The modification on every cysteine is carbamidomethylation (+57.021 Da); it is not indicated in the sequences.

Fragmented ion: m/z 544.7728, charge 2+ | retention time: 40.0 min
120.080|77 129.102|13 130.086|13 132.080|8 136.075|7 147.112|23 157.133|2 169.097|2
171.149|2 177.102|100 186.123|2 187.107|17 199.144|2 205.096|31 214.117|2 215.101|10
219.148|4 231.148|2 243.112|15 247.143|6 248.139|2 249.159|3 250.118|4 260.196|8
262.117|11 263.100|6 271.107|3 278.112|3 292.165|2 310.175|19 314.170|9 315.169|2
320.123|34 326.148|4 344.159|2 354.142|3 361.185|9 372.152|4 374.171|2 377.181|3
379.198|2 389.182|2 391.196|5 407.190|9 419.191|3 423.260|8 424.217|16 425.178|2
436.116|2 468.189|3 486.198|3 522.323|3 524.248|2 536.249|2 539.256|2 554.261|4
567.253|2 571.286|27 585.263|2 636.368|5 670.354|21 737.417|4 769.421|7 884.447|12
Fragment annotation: imm. F (120.080) | y1-H2O+ (129.102) | y1-NH3+ (130.086) | imm. Y (136.075) | y1+ (147.112) | internal VV-CO (171.149) | a2+ (177.102) | internal DV-CO (187.107) | internal VV (199.144) | b2+ (205.096) | internal DV (215.101) | internal VF-CO (219.148) | internal VF (247.143) | internal NY-CO (250.118) | internal FN (262.117) | internal FD (263.100) | internal NY (278.112) | y2-H2O+ (292.165) | y2+ (310.175) | internal DVV (314.170) | b3+ (320.123) | internal VFN (361.185) | a4+ (391.196) | y3-NH3+ (407.190) | b4+ (419.191) | y3+ (424.217) | internal FNY (425.178) | internal VFNY (524.248) | y4-NH3+ (554.261) | y4+ (571.286) | y5+ (670.354) | y6+ (769.421) | y7+ (884.447)
Peptide candidates:
#1 GFDVVFNYK (confidence 99%)
Mods: none | Theoretical neutral mass: 1087.5338 Da | Bonds covered: 7 of 8 | Protein: Prostaglandin reductase 1 (PTGR1, Q14914) | Taxon: Homo sapiens | Precursor neutral mass: 1087.531 Da | Residues whose order the peaks leave open: G1-F2

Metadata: The sample originates from Homo sapiens. Chromosome-centric human proteome profiling (chromosomes 1, 8 and 20) of two hepatocellular carcinoma cell lines, MHCC97H and HCCLM3. Each cell line lysate was digested, fractionated into 24 reversed-phase fractions and analysed in two technical replicates. Conditions of this sample: run type: fraction series; strain: HCCLM3; material: cells; health: hepatocellular carcinoma; method: Q Exactive, data-dependent LC-MS/MS. Method used for fragmentation: HCD.